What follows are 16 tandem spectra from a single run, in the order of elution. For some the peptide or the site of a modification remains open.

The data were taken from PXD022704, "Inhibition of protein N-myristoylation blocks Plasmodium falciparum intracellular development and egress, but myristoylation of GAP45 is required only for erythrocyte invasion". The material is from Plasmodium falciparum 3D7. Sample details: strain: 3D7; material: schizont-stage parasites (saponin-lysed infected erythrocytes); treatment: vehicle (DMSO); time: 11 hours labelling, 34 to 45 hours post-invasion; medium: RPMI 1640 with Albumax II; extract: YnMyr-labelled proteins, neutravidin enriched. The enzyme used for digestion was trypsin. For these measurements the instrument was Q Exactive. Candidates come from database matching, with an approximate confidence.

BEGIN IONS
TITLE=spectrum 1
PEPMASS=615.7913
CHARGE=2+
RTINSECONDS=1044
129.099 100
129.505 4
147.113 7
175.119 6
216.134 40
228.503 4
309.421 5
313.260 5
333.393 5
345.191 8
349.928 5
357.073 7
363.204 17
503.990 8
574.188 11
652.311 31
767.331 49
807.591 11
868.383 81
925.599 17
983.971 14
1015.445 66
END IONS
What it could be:
#1 SKFTN[Deamidated]GNNYGK, very likely, 95%
Modified residues: deamidation on N5; Cleavages seen: 5 of 10; Precursor neutral mass: 1229.568 Da
Annotation: 147.113 -> y1, 216.134 -> b2, 345.191 -> b3-H2O, 363.204 -> b3, 652.311 -> y6, 767.331 -> y7, 868.383 -> y8, 1015.445 -> y9

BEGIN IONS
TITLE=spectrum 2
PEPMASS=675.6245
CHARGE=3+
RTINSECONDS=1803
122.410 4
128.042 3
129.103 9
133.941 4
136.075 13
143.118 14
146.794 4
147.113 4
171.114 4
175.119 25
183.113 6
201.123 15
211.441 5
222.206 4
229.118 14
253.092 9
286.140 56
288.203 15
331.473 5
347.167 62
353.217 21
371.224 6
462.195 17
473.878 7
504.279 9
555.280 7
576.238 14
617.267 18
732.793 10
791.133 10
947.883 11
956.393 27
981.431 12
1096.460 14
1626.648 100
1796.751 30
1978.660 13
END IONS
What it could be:
#1 IDGIYDDHDYNKNN[Deamidated]GDR, near certain, 99%
Modified residues: deamidation on N14; Cleavages seen: 11 of 16; Precursor neutral mass: 2023.852 Da
Annotation: 136.075 -> Imm-Y, 143.118 -> internal GI-CO, 171.114 -> internal GI, 175.119 -> y1, 201.123 -> a2, 229.118 -> b2, 253.092 -> internal DH, 286.140 -> b3, 347.167 -> y3, 462.195 -> y4, 576.238 -> y5, 617.267 -> y10(2+), 947.883 -> y16-NH3(2+), 956.393 -> y16(2+), 981.431 -> y8, 1096.460 -> y9, 1626.648 -> y13, 1796.751 -> y15

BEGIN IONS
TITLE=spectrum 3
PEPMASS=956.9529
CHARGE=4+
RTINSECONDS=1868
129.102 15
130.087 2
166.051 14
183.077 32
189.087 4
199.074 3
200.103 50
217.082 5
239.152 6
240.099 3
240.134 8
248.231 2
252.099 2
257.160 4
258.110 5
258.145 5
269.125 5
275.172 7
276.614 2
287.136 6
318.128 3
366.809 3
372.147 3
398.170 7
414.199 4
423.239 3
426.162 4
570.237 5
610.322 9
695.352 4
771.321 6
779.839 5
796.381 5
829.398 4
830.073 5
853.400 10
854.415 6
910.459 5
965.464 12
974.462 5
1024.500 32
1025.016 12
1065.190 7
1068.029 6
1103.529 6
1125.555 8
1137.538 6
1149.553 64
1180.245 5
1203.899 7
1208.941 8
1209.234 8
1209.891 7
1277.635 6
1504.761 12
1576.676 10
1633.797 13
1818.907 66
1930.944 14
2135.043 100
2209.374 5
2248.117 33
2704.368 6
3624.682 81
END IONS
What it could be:
#1 AQSETDTQSKNEQEISTQGQEVQKPAQGGESTFQK isolated at M+1, very likely, 90%
Modified residues: none; Cleavages seen: 14 of 34; Precursor neutral mass: 3823.782 Da (M+1 peak)
Annotation: 129.102 -> y1-H2O, 130.087 -> y1-NH3, 183.077 -> b2-NH3, 189.087 -> internal ST, 200.103 -> b2, 217.082 -> internal SE, 240.099 -> internal EQ-H2O, 257.160 -> y2-H2O, 258.110 -> internal EQ, 258.145 -> y2-NH3, 269.125 -> b3-H2O, 275.172 -> y2, 287.136 -> b3, 318.128 -> internal SET, 398.170 -> b4-H2O, 414.199 -> internal GQEV, 610.322 -> y5, 779.839 -> b14-H2O(2+), 796.381 -> y7, 853.400 -> y8, 965.464 -> y18-NH3(2+), 1024.500 -> y19(2+), 1068.029 -> y20(2+), 1149.553 -> y11, 1277.635 -> y12, 1504.761 -> y14, 1576.676 -> b14, 1633.797 -> y15, 1818.907 -> y17, 2135.043 -> y20, 2248.117 -> y21, 3624.682 -> y33

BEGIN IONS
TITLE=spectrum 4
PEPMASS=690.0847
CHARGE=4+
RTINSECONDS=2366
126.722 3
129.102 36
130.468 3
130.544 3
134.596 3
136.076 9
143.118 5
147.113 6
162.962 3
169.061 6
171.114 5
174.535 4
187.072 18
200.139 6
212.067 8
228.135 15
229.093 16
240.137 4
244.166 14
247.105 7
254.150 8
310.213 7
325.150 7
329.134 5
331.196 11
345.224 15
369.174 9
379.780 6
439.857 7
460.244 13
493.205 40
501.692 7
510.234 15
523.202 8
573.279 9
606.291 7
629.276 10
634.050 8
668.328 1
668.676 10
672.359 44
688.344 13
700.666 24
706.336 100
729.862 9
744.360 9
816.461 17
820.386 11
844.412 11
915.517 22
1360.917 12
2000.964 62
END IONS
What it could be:
#1 EGLNNIN[Deamidated]GEKNDDNNSIVKVEESPK, very likely, 85%
#2 another sequence or form, long shot, 15%
Modified residues: deamidation on N7; Cleavages seen: 12 of 24; Precursor neutral mass: 2756.310 Da
Annotation: 129.102 -> y1-H2O, 143.118 -> internal GL-CO, 147.113 -> y1, 169.061 -> b2-H2O, 171.114 -> internal GL, 187.072 -> b2, 200.139 -> internal LN-CO, 228.135 -> internal LN, 229.093 -> internal NN, 244.166 -> y2, 331.196 -> y3, 460.244 -> y4, 510.234 -> b5-H2O, 672.359 -> y12(2+), 688.344 -> y6, 706.336 -> y19(3+), 729.862 -> y13(2+), 816.461 -> y7, 844.412 -> y15(2+), 915.517 -> y8

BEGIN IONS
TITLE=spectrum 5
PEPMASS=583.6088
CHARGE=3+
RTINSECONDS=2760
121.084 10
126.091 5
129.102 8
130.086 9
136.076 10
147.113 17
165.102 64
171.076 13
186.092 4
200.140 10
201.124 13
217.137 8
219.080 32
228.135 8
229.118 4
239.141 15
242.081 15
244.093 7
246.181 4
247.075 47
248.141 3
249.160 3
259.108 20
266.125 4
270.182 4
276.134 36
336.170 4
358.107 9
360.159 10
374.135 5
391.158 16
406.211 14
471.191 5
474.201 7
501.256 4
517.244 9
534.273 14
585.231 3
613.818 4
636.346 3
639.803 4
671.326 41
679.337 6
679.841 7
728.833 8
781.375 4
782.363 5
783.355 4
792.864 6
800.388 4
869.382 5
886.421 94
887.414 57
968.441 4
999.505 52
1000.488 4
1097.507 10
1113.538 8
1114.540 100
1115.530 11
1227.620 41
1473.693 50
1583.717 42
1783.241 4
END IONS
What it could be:
#1 FQDMLN[Deamidated]ISQHQC[Carbamidomethyl]VK, toss-up, 50%
#2 FQDMLNISQ[Deamidated]HQC[Carbamidomethyl]VK, toss-up, 45%
The fragments leave the site open.
Precursor neutral mass: 1747.805 Da
Annotation, taking the likeliest candidate: 129.102 -> y1-H2O, 130.086 -> y1-NH3, 147.113 -> y1, 201.124 -> internal IS, 219.080 -> internal DM-CO, 229.118 -> internal LN[Deamidated], 244.093 -> internal QD, 246.181 -> y2, 247.075 -> internal DM, 248.141 -> a2, 259.108 -> b2-NH3, 266.125 -> internal QH, 276.134 -> b2, 336.170 -> y5(2+), 360.159 -> internal DML, 374.135 -> b3-NH3, 391.158 -> b3, 406.211 -> y3, 517.244 -> y4-NH3, 534.273 -> y4, 671.326 -> y5, 679.841 -> y11(2+), 728.833 -> y12-NH3(2+), 782.363 -> y6-NH3, 792.864 -> b13-H2O(2+), 869.382 -> y7-NH3, 886.421 -> y7, 999.505 -> y8, 1097.507 -> y9-NH3, 1114.540 -> y9, 1227.620 -> y10, 1473.693 -> y12, 1583.717 -> y13-H2O

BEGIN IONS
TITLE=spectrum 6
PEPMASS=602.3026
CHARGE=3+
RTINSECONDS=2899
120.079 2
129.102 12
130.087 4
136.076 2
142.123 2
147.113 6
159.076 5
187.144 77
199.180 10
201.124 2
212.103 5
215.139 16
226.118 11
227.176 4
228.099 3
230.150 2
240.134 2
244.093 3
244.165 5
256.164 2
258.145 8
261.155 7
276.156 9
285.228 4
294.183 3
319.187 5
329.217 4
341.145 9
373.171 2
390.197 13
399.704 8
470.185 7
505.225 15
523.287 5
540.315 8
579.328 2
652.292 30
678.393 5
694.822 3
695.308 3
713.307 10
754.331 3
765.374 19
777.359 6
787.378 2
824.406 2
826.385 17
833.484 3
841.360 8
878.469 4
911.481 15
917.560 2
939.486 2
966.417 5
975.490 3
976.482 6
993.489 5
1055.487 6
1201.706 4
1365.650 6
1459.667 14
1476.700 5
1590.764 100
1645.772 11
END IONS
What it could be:
#1 TIPQDEKDILFN[Deamidated]NEK, near certain, 98%
Modified residues: deamidation on N12; Cleavages seen: 10 of 14; Precursor neutral mass: 1803.886 Da
Annotation: 120.079 -> Imm-F, 129.102 -> y1-H2O, 130.087 -> y1-NH3, 147.113 -> y1, 187.144 -> a2, 199.180 -> internal IL-CO, 215.139 -> b2, 226.118 -> internal PQ, 227.176 -> internal IL, 244.093 -> internal QD, 258.145 -> y2-H2O, 276.156 -> y2, 294.183 -> b3-H2O, 341.145 -> internal PQD, 373.171 -> y3-NH3, 390.197 -> y3, 470.185 -> internal PQDE, 505.225 -> y4, 652.292 -> y5, 713.307 -> internal PQDEKD, 765.374 -> y6, 787.378 -> y13-NH3(2+), 878.469 -> y7, 993.489 -> y8, 1365.650 -> y11, 1476.700 -> y12-NH3, 1590.764 -> y13

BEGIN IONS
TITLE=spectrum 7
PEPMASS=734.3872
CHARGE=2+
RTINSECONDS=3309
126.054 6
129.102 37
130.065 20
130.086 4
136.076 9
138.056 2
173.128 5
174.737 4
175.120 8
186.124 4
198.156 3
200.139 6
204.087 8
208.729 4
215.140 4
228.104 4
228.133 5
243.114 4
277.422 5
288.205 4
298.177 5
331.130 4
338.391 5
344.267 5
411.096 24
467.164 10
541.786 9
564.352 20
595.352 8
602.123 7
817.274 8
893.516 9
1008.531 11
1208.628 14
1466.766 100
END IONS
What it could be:
#1 KMAQDTLDYILR isolated at M+1, very likely, 85%
#2 another sequence or form, long shot, 15%
Modified residues: none; Cleavages seen: 5 of 11; Precursor neutral mass: 1466.760 Da (M+1 peak)
Annotation: 136.076 -> Imm-Y, 175.120 -> y1, 243.114 -> b2-NH3, 288.205 -> y2, 564.352 -> y4, 893.516 -> y7, 1008.531 -> y8, 1466.766 -> precursor

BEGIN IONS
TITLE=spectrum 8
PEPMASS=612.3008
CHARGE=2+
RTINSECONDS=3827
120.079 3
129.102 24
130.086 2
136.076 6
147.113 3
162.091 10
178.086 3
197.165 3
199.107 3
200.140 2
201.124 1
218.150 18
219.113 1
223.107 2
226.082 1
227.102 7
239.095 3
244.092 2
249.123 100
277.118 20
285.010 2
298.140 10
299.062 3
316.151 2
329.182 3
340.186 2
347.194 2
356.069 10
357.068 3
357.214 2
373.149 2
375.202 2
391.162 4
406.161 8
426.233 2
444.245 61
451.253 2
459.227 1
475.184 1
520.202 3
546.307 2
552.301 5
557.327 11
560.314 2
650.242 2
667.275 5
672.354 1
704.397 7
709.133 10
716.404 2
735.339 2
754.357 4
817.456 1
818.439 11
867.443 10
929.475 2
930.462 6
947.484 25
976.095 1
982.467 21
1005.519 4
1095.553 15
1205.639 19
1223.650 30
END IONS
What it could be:
#1 [Delta:H(2)C(2)]-SYENFLPEAK, likely, 75%
#2 another sequence or form, long shot, 25%
Precursor neutral mass: 1222.587 Da
Annotation: 120.079 -> Imm-F, 129.102 -> y1-H2O, 130.086 -> y1-NH3, 136.076 -> Imm-Y, 147.113 -> y1, 199.107 -> internal PE-CO, 200.140 -> y2-H2O, 201.124 -> y2-NH3, 218.150 -> y2, 226.082 -> internal EN-H2O, 227.102 -> internal PE, 244.092 -> internal EN, 249.123 -> a2, 277.118 -> b2, 298.140 -> internal PEA, 329.182 -> y3-H2O, 340.186 -> internal LPE, 347.194 -> y3, 373.149 -> internal ENF-H2O, 375.202 -> internal NFL, 391.162 -> internal ENF, 406.161 -> b3, 426.233 -> y4-H2O, 444.245 -> y4, 520.202 -> b4, 557.327 -> y5, 650.242 -> b5-NH3, 667.275 -> b5, 704.397 -> y6, 818.439 -> y7, 929.475 -> y8-H2O, 930.462 -> y8-NH3, 947.484 -> y8

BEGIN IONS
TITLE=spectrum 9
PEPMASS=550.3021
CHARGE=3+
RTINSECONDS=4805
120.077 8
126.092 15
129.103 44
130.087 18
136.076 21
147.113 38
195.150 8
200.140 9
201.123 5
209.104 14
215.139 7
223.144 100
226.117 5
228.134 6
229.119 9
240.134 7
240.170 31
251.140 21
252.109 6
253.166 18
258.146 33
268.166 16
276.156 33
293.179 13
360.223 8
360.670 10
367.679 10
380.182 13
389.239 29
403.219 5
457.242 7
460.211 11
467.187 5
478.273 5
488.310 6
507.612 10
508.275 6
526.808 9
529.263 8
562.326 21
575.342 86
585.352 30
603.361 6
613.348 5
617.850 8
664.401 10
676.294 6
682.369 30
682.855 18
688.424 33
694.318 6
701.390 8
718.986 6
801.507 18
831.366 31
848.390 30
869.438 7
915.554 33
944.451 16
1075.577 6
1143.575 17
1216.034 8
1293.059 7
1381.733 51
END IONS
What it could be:
#1 [Delta:H(2)C(2)]-QLEEAHNLISVLEK, likely, 70%
#2 another sequence or form, long shot, 30%
Precursor neutral mass: 1647.884 Da
Annotation: 129.103 -> y1-H2O, 130.087 -> y1-NH3, 147.113 -> y1, 200.140 -> internal NL-CO, 201.123 -> internal IS, 209.104 -> internal AH, 228.134 -> internal NL, 240.170 -> a2, 251.140 -> b2-NH3, 252.109 -> internal HN, 258.146 -> y2-H2O, 268.166 -> b2, 276.156 -> y2, 367.679 -> b6(2+), 380.182 -> b3-NH3, 389.239 -> y3, 467.187 -> internal EEAH, 488.310 -> y4, 526.808 -> y9(2+), 529.263 -> b9-NH3(2+), 562.326 -> y10(2+), 575.342 -> y5, 617.850 -> y11-H2O(2+), 682.369 -> y12-H2O(2+), 682.855 -> y12-NH3(2+), 688.424 -> y6, 801.507 -> y7, 831.366 -> b7-NH3, 848.390 -> b7, 915.554 -> y8, 944.451 -> b8-NH3, 1143.575 -> b10-H2O, 1381.733 -> y12

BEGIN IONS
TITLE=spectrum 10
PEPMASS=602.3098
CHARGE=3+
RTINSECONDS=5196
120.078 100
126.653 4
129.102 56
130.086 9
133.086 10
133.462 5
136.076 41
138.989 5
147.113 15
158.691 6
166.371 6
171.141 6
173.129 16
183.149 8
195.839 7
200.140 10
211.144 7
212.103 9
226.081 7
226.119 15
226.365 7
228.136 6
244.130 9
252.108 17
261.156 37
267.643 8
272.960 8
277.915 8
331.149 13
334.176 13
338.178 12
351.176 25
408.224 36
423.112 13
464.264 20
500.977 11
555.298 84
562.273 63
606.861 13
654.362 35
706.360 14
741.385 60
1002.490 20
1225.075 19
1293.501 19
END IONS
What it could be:
#1 NPHNVLQNFSVFFNK, near certain, 99%
Modified residues: none; Cleavages seen: 10 of 14; Precursor neutral mass: 1803.908 Da
Annotation: 120.078 -> Imm-F, 129.102 -> y1-H2O, 130.086 -> y1-NH3, 147.113 -> y1, 212.103 -> b2, 244.130 -> y2-NH3, 252.108 -> internal HN, 261.156 -> y2, 331.149 -> b3-H2O, 334.176 -> internal FSV, 338.178 -> b6(2+), 351.176 -> internal HNV, 408.224 -> y3, 464.264 -> internal HNVL, 555.298 -> y4, 562.273 -> b5, 654.362 -> y5, 741.385 -> y6, 1002.490 -> y8

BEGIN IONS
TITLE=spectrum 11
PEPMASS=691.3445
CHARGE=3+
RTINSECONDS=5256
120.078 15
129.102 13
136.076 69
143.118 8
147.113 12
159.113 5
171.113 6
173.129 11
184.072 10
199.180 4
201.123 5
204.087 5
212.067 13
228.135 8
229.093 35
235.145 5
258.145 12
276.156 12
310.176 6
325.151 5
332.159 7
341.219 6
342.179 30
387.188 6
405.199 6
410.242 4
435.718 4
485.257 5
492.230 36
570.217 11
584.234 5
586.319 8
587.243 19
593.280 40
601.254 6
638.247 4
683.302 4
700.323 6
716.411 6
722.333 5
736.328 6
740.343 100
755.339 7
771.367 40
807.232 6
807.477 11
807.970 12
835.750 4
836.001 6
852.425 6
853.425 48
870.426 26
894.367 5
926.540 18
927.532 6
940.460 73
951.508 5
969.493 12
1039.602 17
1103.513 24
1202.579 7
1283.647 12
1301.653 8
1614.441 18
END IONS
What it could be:
#1 VSGN[Deamidated]NNIAVVYSIFTSEEK, toss-up, 45%
#2 VSGNN[Deamidated]NIAVVYSIFTSEEK, long shot, 25%
#3 VSGNNN[Deamidated]IAVVYSIFTSEEK, long shot, 20%
The fragments leave the site open.
Precursor neutral mass: 2071.012 Da
Annotation, taking the likeliest candidate: 129.102 -> y1-H2O, 136.076 -> Imm-Y, 143.118 -> internal AV-CO, 147.113 -> y1, 159.113 -> a2, 171.113 -> internal AV, 173.129 -> internal SI-CO, 201.123 -> internal SI, 228.135 -> internal NI, 229.093 -> internal NN, 258.145 -> y2-H2O, 276.156 -> y2, 342.179 -> internal NNI, 387.188 -> y3-H2O, 405.199 -> y3, 492.230 -> y4, 570.217 -> b6-NH3, 587.243 -> b6, 593.280 -> y5, 683.302 -> b7-NH3, 700.323 -> b7, 722.333 -> y6-H2O, 740.343 -> y6, 771.367 -> b8, 852.425 -> b9-H2O, 853.425 -> y7, 870.426 -> b9, 940.460 -> y8, 951.508 -> b10-H2O, 969.493 -> b10, 1103.513 -> y9, 1202.579 -> y10, 1283.647 -> y11-H2O, 1301.653 -> y11

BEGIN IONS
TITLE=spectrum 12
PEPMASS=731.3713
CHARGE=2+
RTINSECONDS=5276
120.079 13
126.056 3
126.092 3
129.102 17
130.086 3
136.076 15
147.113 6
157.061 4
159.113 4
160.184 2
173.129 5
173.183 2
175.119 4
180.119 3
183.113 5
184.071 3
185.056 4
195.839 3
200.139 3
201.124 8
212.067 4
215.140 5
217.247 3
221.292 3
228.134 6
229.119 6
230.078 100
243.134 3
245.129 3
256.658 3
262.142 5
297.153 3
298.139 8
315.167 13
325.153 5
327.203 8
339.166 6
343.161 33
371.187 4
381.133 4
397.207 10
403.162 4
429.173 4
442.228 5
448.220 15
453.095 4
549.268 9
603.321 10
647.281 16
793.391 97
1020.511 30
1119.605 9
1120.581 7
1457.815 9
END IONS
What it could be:
#1 NN[Deamidated]LVNIPFTWDK, toss-up, 55%
#2 N[Deamidated]NLVNIPFTWDK, toss-up, 45%
The fragments leave the site open.
Precursor neutral mass: 1460.728 Da
Annotation, taking the likeliest candidate: 120.079 -> Imm-F, 129.102 -> y1-H2O, 130.086 -> y1-NH3, 147.113 -> y1, 200.139 -> internal NI-CO, 201.124 -> internal N[Deamidated]L-CO, 212.067 -> b2-H2O, 228.134 -> internal NI, 229.119 -> internal N[Deamidated]L, 230.078 -> b2, 245.129 -> internal PF, 262.142 -> y2, 315.167 -> a3, 325.153 -> b3-H2O, 327.203 -> internal LVN, 343.161 -> b3, 403.162 -> internal TWD, 442.228 -> b4, 448.220 -> y3, 549.268 -> y4, 647.281 -> internal PFTWD, 793.391 -> y6, 1020.511 -> y8, 1119.605 -> y9

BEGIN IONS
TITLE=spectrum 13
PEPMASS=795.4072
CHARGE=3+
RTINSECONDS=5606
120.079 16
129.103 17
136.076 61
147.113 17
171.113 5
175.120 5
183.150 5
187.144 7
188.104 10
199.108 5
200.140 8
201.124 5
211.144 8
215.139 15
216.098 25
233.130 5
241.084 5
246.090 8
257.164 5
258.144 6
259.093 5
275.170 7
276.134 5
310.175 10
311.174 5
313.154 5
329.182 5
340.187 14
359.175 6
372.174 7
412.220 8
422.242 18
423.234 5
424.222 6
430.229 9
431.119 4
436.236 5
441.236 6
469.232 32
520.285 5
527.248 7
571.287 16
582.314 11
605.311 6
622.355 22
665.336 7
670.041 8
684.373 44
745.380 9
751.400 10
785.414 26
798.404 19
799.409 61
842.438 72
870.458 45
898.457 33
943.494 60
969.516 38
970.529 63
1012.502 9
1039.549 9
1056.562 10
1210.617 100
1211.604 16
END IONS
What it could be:
#1 NTLTPLEELYPTNVN[Deamidated]LFNYK, likely, 70%
#2 NTLTPLEELYPTN[Deamidated]VNLFNYK, long shot, 25%
The fragments leave the site open.
Precursor neutral mass: 2383.200 Da
Annotation, taking the likeliest candidate: 120.079 -> Imm-F, 129.103 -> y1-H2O, 136.076 -> Imm-Y, 147.113 -> y1, 171.113 -> internal TP-CO, 183.150 -> internal PL-CO, 187.144 -> internal TL-CO, 188.104 -> a2, 199.108 -> internal TP, 211.144 -> internal PL, 215.139 -> internal TL, 216.098 -> b2, 241.084 -> internal EE-H2O, 259.093 -> internal EE, 310.175 -> y2, 311.174 -> b3-H2O, 329.182 -> b3, 340.187 -> internal PLE, 412.220 -> b4-H2O, 424.222 -> y3, 430.229 -> b4, 441.236 -> internal TPLE, 469.232 -> internal PLEE, 527.248 -> internal PTNVN[Deamidated], 571.287 -> y4, 582.314 -> internal PLEEL, 622.355 -> b6-H2O, 684.373 -> y5, 745.380 -> internal PLEELY, 751.400 -> b7-H2O, 799.409 -> y6, 870.458 -> a8, 898.457 -> b8, 1012.502 -> y8, 1210.617 -> y10

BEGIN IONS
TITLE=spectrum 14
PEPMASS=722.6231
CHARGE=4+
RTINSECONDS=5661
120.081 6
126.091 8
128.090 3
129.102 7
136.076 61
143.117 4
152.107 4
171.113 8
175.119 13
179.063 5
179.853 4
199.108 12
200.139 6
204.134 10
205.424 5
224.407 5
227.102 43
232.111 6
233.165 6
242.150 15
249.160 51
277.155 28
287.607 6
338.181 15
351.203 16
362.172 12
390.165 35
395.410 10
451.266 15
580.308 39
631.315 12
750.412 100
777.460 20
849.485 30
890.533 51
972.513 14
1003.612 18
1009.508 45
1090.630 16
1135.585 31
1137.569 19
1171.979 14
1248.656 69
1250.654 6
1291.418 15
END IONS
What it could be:
#1 LYAEERYPILPEYLQC[Carbamidomethyl]VK[Acetyl]ELYR, very likely, 90%
Modified residues: carbamidomethylation on C16 and acetylation on K18; Cleavages seen: 12 of 21; Precursor neutral mass: 2886.463 Da
Annotation: 126.091 -> Imm-K(ac)-NH3, 136.076 -> Imm-Y, 143.117 -> Imm-K(ac), 175.119 -> y1, 199.108 -> internal PE-CO, 227.102 -> internal PE, 242.150 -> internal LQ, 249.160 -> a2, 277.155 -> b2, 338.181 -> y2, 390.165 -> internal PEY, 451.266 -> y3, 580.308 -> y4, 750.412 -> y5, 849.485 -> y6, 1009.508 -> y7, 1135.585 -> b9, 1137.569 -> y8, 1248.656 -> b10, 1250.654 -> y9

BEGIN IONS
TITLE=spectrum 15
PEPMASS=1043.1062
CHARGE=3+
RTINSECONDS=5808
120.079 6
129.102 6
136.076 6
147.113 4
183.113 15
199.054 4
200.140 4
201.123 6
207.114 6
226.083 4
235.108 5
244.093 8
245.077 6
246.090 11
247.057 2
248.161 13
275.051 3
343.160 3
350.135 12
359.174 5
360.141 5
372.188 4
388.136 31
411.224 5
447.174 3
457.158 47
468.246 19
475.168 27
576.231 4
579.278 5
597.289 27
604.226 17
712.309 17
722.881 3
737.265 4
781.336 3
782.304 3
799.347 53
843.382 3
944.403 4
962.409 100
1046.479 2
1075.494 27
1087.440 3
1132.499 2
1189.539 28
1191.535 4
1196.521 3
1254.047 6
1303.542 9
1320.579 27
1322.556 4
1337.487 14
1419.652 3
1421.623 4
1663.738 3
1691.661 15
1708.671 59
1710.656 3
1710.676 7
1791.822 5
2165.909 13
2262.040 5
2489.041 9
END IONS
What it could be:
#1 C[Pyro-carbamidomethyl]MLSFDEGNNWKNEVMNLYSDEGYTK, likely, 75%
#2 another sequence or form, long shot, 25%
Precursor neutral mass: 3126.297 Da
Annotation: 120.079 -> Imm-F, 129.102 -> y1-H2O, 136.076 -> Imm-Y, 147.113 -> y1, 183.113 -> internal LS-H2O, 201.123 -> internal LS, 207.114 -> internal SF-CO, 226.083 -> internal NE-H2O, 235.108 -> internal SF, 244.093 -> internal NE, 245.077 -> internal DE, 246.090 -> internal MN, 247.057 -> a2, 248.161 -> y2, 275.051 -> b2, 343.160 -> internal NEV, 350.135 -> internal SFD, 359.174 -> internal MNL, 360.141 -> a3, 372.188 -> internal KNE, 388.136 -> b3, 411.224 -> y3, 447.174 -> a4, 457.158 -> b4-H2O, 468.246 -> y4, 475.168 -> b4, 579.278 -> y5-H2O, 597.289 -> y5, 604.226 -> b5-H2O, 712.309 -> y6, 737.265 -> b6, 781.336 -> y7-H2O, 799.347 -> y7, 944.403 -> y8-H2O, 962.409 -> y8, 1075.494 -> y9, 1189.539 -> y10, 1303.542 -> y11-NH3, 1320.579 -> y11, 1337.487 -> b11, 1419.652 -> y12, 1691.661 -> b14-NH3, 1708.671 -> b14, 2165.909 -> b18, 2489.041 -> y21-NH3

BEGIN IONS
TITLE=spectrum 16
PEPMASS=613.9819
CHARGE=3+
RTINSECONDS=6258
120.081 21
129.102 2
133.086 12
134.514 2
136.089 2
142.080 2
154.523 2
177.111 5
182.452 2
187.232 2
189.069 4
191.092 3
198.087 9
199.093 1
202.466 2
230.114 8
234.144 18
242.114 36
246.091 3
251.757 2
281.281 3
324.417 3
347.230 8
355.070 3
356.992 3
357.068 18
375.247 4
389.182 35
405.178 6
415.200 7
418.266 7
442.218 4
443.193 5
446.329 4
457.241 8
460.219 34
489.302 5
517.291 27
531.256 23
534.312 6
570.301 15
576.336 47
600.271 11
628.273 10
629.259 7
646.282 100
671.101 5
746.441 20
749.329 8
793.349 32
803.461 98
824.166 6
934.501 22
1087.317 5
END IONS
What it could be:
#1 [Delta:H(2)C(2)]-TNFAADFLMGGISAAISK, very likely, 90%
Modified residues: an acetaldehyde adduct on the N-terminus; Cleavages seen: 14 of 17; Precursor neutral mass: 1838.924 Da
Annotation: 120.081 -> Imm-F, 129.102 -> y1-H2O, 189.069 -> internal MG, 230.114 -> internal SAA, 234.144 -> y2, 242.114 -> b2, 246.091 -> internal MGG, 347.230 -> y3, 389.182 -> b3, 405.178 -> internal FAAD, 418.266 -> y4, 443.193 -> b4-NH3, 460.219 -> b4, 489.302 -> y5, 531.256 -> b5, 576.336 -> y6, 628.273 -> b6-H2O, 629.259 -> b6-NH3, 646.282 -> b6, 746.441 -> y8, 793.349 -> b7, 803.461 -> y9, 934.501 -> y10